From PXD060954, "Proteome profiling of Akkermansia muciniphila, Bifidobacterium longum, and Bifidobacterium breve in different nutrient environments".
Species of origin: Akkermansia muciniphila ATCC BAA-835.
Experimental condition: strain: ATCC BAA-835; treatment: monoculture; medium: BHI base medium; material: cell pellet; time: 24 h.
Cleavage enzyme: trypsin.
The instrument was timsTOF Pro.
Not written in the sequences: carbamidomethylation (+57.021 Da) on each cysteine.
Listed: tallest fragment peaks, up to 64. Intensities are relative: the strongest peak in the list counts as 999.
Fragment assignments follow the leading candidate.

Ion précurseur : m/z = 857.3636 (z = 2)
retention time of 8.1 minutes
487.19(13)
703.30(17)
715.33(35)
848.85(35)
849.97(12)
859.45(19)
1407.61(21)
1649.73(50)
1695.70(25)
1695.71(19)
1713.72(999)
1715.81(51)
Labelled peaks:
487.19: b5-CH4SO
715.33: y8
848.85: parent-NH3^2+
1407.61: y14-NH3
1713.72: parent
Peptide candidates:
#1 GMTM[+15.9949]NPVDHPNGGGEGK: weak
#2 GM[+15.9949]TMNPVDHPNGGGEGK: very weak